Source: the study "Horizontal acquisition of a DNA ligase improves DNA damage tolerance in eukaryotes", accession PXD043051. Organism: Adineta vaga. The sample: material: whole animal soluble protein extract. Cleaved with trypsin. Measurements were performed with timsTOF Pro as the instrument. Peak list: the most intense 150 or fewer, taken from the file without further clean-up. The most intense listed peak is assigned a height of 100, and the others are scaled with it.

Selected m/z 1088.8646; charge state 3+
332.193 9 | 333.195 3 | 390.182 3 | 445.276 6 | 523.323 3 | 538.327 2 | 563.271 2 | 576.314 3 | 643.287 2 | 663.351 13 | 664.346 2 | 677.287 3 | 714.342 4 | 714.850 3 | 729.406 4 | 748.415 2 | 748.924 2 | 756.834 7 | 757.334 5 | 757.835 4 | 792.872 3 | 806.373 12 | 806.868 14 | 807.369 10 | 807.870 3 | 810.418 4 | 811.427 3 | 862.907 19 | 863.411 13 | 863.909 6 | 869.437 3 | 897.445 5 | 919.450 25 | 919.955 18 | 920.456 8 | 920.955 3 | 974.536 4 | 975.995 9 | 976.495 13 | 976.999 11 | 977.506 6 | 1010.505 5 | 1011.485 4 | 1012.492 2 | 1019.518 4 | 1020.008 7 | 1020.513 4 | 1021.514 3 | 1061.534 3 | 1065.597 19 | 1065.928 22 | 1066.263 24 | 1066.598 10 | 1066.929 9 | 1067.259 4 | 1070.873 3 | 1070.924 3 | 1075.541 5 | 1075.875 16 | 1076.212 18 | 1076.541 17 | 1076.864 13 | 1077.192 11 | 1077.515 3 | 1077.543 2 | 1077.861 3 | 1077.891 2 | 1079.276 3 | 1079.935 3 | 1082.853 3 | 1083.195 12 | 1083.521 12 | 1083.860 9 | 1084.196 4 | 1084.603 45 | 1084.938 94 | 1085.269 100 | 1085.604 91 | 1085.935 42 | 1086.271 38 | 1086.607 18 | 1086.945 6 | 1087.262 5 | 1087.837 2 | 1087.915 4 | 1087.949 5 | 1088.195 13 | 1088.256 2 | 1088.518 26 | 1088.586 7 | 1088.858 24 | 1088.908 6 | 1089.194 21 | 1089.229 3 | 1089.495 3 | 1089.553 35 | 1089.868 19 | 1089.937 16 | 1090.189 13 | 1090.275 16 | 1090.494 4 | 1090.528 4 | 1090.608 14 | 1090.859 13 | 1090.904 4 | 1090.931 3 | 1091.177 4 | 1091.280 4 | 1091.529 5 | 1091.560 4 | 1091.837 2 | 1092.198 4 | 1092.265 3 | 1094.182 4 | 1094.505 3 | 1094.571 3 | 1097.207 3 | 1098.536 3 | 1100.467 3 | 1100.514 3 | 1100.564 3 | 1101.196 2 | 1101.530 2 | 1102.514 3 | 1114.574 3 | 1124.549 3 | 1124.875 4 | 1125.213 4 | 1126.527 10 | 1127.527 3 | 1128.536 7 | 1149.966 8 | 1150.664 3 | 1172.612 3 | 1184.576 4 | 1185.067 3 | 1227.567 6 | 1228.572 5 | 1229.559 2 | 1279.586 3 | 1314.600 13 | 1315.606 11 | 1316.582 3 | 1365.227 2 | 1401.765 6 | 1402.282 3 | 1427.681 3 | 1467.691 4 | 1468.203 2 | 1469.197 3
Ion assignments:
m/z 332.19: y(3)+
m/z 445.28: y(4)+
m/z 576.31: y(5)+
m/z 663.35: y(6)+
m/z 810.42: y(7)+
m/z 897.45: y(8)+
m/z 1011.49: y(9)+
m/z 1126.53: y(10)+
m/z 1227.57: y(11)+
m/z 1314.60: y(12)+
m/z 1427.68: y(13)+
m/z 714.34: y(13)++
m/z 1100.47: b(10)+
m/z 756.83: b(14)++
m/z 806.37: b(15)++
m/z 862.91: b(16)++
m/z 919.45: b(17)++
m/z 976.00: b(18)++
m/z 1019.52: b(19)++
m/z 1184.58: b(22)++
m/z 1010.51: b(19)-H2O++
m/z 1061.53: b(20)-NH3++
m/z 1082.85: prec-H2O+++
m/z 1083.20: prec-NH3+++
m/z 1088.86: prec+++
m/z 538.33: int. PIDVI
m/z 333.20: y(3)+ M+1
m/z 714.85: y(13)++ M+1
m/z 757.33: b(14)++ M+1
m/z 757.84: b(14)++ M+2
m/z 806.87: b(15)++ M+1
m/z 807.37: b(15)++ M+2
m/z 807.87: b(15)++ M+3
m/z 811.43: y(7)+ M+1
m/z 863.41: b(16)++ M+1
m/z 863.91: b(16)++ M+2
m/z 919.96: b(17)++ M+1
m/z 920.46: b(17)++ M+2
m/z 920.96: b(17)++ M+3
m/z 976.50: b(18)++ M+1
m/z 977.00: b(18)++ M+2
m/z 977.51: b(18)++ M+3
m/z 1012.49: y(9)+ M+1
m/z 1083.52: prec-NH3+++ M+1
m/z 1083.86: prec-NH3+++ M+2
m/z 1084.20: prec-NH3+++ M+3
m/z 1089.19: prec+++ M+1
m/z 1127.53: y(10)+ M+1
m/z 1228.57: y(11)+ M+1
m/z 1315.61: y(12)+ M+1
Peptide: C[Carbamidomethyl]GSIC[Carbamidomethyl]VANHTSPIDVIILSTDNSFSMIGQK (confidence 0.99)
Mods: carbamidomethylation on C1 and carbamidomethylation on C5 | Formula: C138H226N38O47S3 | Monoisotopic mass: 3263.5625 Da | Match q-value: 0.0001 | Measured neutral mass: 3263.572 Da | Residues whose order the peaks leave open: C1-T10, S11-D14, G28-K30